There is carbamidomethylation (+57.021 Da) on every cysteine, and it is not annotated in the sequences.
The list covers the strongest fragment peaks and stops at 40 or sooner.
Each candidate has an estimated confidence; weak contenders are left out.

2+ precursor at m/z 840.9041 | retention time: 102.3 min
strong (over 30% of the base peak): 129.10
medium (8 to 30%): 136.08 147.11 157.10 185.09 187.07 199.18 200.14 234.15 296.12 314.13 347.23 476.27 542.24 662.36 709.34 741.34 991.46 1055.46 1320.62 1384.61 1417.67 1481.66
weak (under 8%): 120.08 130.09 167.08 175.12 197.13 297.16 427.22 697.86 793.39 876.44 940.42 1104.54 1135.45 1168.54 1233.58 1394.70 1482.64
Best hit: AKPSEIDM[Oxidation]MWELSK
Estimated confidence: very likely
Runners-up: AKPSEIDMM[Oxidation]WELSK [long shot]
Positional isomers that this scan does not fully resolve.
Backbone bonds with an ion: 11 of 13 | Organism: Caenorhabditis elegans | Measured neutral mass: 1679.794 Da | Residues whose order the peaks leave open: A1-K2, S4-E5
Identified fragments for the leading candidate: y1+ (147.11); y2+ (234.15); y3+ (347.23); y4+ (476.27); y5+ (662.36); y6+ (793.39); y7+ (940.42); y8+ (1055.46); y9+ (1168.54); y11+ (1384.61); y12+ (1481.66); y12++ (741.34); b2+ (200.14); y1-H2O+ (129.10); y1-NH3+ (130.09); y8-CH4SO+ (991.46); y9-CH4SO+ (1104.54); y10-CH4SO+ (1233.58); y11-CH4SO+ (1320.62); y12-CH4SO+ (1417.67); y12-CH4SO++ (709.34); int. PSE-H2O (296.12); int. PSE (314.13); int. PSEI (427.22); int. PSEID (542.24)

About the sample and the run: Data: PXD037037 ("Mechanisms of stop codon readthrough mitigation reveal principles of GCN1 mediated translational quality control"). The study covers Caenorhabditis elegans and Homo sapiens. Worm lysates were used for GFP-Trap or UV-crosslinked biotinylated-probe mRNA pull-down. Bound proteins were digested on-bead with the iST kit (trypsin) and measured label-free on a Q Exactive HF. Protein digestion was performed with trypsin. Spectra were recorded on Q Exactive HF using HCD fragmentation.